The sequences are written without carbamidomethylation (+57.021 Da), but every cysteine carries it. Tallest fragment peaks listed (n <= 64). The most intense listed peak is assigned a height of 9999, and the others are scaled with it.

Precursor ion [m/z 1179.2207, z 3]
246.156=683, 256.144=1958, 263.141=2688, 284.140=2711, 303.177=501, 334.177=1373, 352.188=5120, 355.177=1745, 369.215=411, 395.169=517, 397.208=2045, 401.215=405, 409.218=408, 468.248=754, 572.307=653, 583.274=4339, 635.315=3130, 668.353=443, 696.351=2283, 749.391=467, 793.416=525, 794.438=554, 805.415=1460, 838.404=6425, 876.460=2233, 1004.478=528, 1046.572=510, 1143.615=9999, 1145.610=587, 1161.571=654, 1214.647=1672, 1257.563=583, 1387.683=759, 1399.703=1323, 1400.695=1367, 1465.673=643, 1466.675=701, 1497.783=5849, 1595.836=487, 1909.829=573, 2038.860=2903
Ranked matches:
1. TEDLEGTQHVFMDTYAAEPWAPGLAGLPYEAR (highly likely)
Modifications: none | Elemental formula: C159H231N39O51S | Calculated monoisotopic mass: 3534.6402 Da | Backbone bonds with an ion: 10 of 31 | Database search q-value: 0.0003 | Observed mass: 3534.640 Da
Peak identities: 246.156 [y2]; 635.315 [y5]; 805.415 [y7]; 876.460 [y8]; 1046.572 [y10]; 1143.615 [y11]; 572.307 [y11^2]; 1214.647 [y12]; 1497.783 [y14]; 749.391 [y14^2]; 1257.563 [b11]; 1909.829 [b17]; 2038.860 [b18]; 1465.673 [y27-H2O^2]; 256.144 [internal PW-CO]; 284.140 [internal PW]; 355.177 [internal PWA]

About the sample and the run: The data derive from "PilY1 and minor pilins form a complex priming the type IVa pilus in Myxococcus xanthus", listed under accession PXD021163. The material is from Myxococcus xanthus DK 1622. Sample conditions: strain: DK1622 derivative. The proteins had been digested by trypsin. Note that the instrument was Q Exactive.